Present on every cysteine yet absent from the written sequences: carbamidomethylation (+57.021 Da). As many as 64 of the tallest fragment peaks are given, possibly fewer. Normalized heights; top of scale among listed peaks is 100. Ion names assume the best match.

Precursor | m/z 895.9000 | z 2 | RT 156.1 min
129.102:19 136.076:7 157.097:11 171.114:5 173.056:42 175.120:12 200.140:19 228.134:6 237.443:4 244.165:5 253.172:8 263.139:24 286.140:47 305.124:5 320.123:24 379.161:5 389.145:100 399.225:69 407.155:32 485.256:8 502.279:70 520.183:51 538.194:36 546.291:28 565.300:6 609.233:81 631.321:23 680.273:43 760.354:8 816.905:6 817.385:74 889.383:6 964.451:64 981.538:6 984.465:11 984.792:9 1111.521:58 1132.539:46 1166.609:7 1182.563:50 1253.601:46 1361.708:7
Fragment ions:
m/z 175.12: y1
m/z 502.28: y4
m/z 631.32: y5
m/z 817.39: y7
m/z 964.45: y8
m/z 1111.52: y9
m/z 1182.56: y10
m/z 1253.60: y11
m/z 173.06: b1
m/z 320.12: b2
m/z 407.16: b3
m/z 538.19: b4
m/z 609.23: b5
m/z 680.27: b6
m/z 485.26: y4-NH3
m/z 389.15: b3-H2O
m/z 520.18: b4-H2O
m/z 379.16: a3
Possible identities:
1. [+43.0058]-EFSMAAFFGEEPVMR, 90%
Bonds covered: 11 of 14
Residues the ladder does not order: G9-E10, P12-M14

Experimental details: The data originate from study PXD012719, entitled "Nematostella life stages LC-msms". The origin of the sample is Nematostella vectensis. Enzymatic digestion was performed using trypsin. Acquisition details: instrument Q Exactive, fragmentation HCD.